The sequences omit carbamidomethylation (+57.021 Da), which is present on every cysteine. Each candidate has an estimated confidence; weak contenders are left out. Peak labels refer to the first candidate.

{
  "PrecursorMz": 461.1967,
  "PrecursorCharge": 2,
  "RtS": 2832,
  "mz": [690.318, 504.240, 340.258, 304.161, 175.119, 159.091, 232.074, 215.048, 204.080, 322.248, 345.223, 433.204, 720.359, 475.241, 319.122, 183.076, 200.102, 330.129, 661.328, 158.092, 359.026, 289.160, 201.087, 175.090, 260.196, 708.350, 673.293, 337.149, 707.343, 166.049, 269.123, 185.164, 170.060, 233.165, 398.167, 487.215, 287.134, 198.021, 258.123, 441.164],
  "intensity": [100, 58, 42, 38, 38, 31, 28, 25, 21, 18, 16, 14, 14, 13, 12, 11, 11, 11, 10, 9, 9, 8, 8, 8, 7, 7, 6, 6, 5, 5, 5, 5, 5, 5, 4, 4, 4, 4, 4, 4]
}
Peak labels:
- 158.09: y1-17
- 159.09: imm(W)
- 175.12: y1
- 183.08: internal AE-18
- 201.09: internal AE
- 204.08: a2
- 232.07: b2
- 258.12: internal WA
- 287.13: y2-17
- 304.16: y2
- 330.13: internal AEE
- 337.15: y5-17^2
- 433.20: y3
- 487.22: y4-17
- 504.24: y4
- 673.29: y5-17
- 690.32: y5
Sequence: ACWAEER, very strong, 99%
Modified residues: only the fixed ones
Molecular formula: C38H56N12O13S
Calculated monoisotopic mass: 920.3811 Da
Mass error: -2.4 ppm
Matched intensity: 62%
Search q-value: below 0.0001
From protein: 2-hydroxychromene-2-carboxylate isomerase (nahD, Q5LNP5)
Organism: Ruegeria pomeroyi
Observed mass: 920.379 Da

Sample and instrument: Species in the dataset: Alteromonas macleodii and Ruegeria pomeroyi DSS-3. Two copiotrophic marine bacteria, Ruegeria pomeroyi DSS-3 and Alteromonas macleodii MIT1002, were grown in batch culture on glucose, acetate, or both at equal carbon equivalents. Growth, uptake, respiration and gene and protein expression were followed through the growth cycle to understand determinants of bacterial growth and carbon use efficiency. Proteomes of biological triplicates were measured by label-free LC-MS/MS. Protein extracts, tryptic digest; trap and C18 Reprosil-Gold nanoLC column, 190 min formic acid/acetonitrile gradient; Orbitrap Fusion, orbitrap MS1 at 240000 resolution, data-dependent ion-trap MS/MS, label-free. Sample details: strain: DSS-3; material: cells; medium: acetate. Enzyme used for proteolysis: trypsin. The spectra were recorded on Orbitrap Fusion.